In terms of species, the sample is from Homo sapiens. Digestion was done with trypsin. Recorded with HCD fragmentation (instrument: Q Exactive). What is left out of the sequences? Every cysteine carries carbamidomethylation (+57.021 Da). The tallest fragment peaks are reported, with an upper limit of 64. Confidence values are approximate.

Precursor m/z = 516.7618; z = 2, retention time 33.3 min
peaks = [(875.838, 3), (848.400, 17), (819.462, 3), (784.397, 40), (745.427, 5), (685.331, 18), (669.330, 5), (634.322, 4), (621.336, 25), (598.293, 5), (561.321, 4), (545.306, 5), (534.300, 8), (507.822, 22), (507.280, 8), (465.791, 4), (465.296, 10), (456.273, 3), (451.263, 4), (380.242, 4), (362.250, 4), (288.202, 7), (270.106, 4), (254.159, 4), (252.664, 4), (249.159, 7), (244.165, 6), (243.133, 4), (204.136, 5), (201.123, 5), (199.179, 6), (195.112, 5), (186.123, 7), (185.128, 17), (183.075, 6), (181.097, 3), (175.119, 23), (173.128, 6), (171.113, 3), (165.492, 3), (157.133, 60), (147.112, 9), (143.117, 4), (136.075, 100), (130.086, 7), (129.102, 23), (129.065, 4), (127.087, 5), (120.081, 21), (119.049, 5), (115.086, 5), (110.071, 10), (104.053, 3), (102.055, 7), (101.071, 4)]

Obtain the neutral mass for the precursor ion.
The calculation (m/z − 1.00728) × 2 returns 1031.509 Da.

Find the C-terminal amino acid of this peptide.
Arginine, written R.

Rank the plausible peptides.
{"ALYSM(+15.99)YLR": "confident"}

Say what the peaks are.
136.075 imm(Y), 157.133 a2, 784.397 y6-CH4SO, 621.336 y5-CH4SO, 175.119 y1, 685.331 y5, 185.128 b2, 848.400 y6, 534.300 y4-CH4SO, 288.202 y2, 598.293 y4, 451.263 y3, 104.053 imm(M)

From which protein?
E3 ubiquitin-protein ligase listerin (LTN1, O94822), residues 1497 to 1504.

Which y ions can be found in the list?
y1, y2, y3, y4, y5 and y6.